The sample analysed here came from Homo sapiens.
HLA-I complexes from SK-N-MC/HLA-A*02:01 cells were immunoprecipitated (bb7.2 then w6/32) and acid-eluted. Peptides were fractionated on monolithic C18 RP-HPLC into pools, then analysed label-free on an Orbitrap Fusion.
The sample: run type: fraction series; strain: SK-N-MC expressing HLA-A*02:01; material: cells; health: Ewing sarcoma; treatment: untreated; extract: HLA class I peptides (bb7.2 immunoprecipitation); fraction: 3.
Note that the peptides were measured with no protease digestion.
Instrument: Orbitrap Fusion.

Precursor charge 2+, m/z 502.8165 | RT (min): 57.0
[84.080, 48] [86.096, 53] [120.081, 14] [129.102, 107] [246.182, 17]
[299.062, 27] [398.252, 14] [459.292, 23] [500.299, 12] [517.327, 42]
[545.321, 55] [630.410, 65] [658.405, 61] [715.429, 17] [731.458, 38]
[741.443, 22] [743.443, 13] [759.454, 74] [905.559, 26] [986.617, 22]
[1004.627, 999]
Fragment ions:
| m/z | ion |
|---|---|
| 246.182 | y2 |
| 398.252 | b4 |
| 545.321 | b5 |
| 658.405 | b6 |
| 759.454 | b7 |
| 741.443 | b7-H2O |
| 517.327 | a5 |
| 630.410 | a6 |
| 731.458 | a7 |
| 1004.627 | prec |
| 84.080 | imm(K-NH3) |
| 86.096 | imm(L/I) |
| 120.081 | imm(F) |
Interpretation: RLGAFITKV
P(correct): 99%
Alternative assignments: none close
Modifications: none
Chemical formula: C47H81N13O11
Theoretical neutral mass: 1003.6179 Da
Precursor mass error: +0.6 ppm
Share of listed intensity explained: 86%
Bonds covered: 4 of 8
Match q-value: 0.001
Protein match: Regulating synaptic membrane exocytosis protein 1 (RIMS1, Q86UR5)
Stretches of unproven order: R1-A4, K8-V9